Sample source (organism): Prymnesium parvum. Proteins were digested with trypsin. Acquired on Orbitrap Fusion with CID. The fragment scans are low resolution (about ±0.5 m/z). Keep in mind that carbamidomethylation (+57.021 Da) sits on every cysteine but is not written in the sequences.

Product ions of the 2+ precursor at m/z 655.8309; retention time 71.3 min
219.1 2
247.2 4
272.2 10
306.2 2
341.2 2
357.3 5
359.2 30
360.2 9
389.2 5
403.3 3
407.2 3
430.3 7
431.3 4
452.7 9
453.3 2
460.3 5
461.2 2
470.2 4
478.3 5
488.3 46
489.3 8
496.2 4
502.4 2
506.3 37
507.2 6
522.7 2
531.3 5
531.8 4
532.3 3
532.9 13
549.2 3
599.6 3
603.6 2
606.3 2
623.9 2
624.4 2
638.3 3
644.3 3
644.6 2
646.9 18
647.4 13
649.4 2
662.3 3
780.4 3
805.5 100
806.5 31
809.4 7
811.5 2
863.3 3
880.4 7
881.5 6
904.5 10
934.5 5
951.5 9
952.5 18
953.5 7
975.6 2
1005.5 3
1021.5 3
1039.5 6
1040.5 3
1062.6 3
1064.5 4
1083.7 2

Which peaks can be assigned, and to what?
272.2 -> y2 +PR | 359.2 -> y3 +S | 430.3 -> y4 +A | 531.3 -> y5 +T | 662.3 -> y6 +M | 809.4 -> y7 +M(ox) | 880.4 -> y8 +A | 951.5 -> y9 +A | 1064.5 -> y10 +L | 532.9 -> y10²⁺ | 247.2 -> b2 +VF | 360.2 -> b3 +L | 431.3 -> b4 +A | 502.4 -> b5 +A | 649.4 -> b6 +M(ox) | 780.4 -> b7 +M | 952.5 -> b9 +TA | 1039.5 -> b10 +S | 341.2 -> y3-H2O | 644.3 -> y6-H2O | 1021.5 -> b10-H2O | 219.1 -> a2 | 403.3 -> a4 | 646.9 -> precursor-H2O²⁺ | 953.5 -> b9+i | 1040.5 -> b10+i

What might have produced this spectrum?
- VFLAAM(ox)MTASPR [high, 99%]